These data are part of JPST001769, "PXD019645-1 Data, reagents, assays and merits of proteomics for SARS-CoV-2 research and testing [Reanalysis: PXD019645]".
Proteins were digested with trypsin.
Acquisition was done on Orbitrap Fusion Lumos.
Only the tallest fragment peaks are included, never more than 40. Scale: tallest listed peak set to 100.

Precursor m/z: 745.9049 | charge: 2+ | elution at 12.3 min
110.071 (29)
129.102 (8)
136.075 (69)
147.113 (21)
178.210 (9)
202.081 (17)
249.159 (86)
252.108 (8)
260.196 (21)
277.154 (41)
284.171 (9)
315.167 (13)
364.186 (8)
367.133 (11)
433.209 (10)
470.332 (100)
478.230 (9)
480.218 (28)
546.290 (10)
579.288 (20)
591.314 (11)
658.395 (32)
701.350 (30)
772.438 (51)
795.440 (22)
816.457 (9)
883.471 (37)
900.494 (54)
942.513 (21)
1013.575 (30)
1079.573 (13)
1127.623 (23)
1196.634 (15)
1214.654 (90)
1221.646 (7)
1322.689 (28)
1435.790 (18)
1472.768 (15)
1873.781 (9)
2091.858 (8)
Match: YLSNLQNGMPLLK
Confidence: very high, 99%
Mods: none
Mass error: -0.7 ppm
Intensity explained: 70%
Bond coverage: 9 of 12
Observed mass: 1489.795 Da
Annotation: 129.10 y1-H2O+, 136.08 imm. Y, 147.11 y1+, 202.08 SN internal, 249.16 a2+, 260.20 y2+, 277.15 b2+, 315.17 LSN internal, 364.19 b3+, 470.33 y4+, 478.23 b4+, 591.31 b5+, 658.40 y6+, 772.44 y7+, 883.47 y8-NH3+, 900.49 y8+, 1013.58 y9+, 1127.62 y10+, 1196.63 y11-H2O+, 1214.65 y11+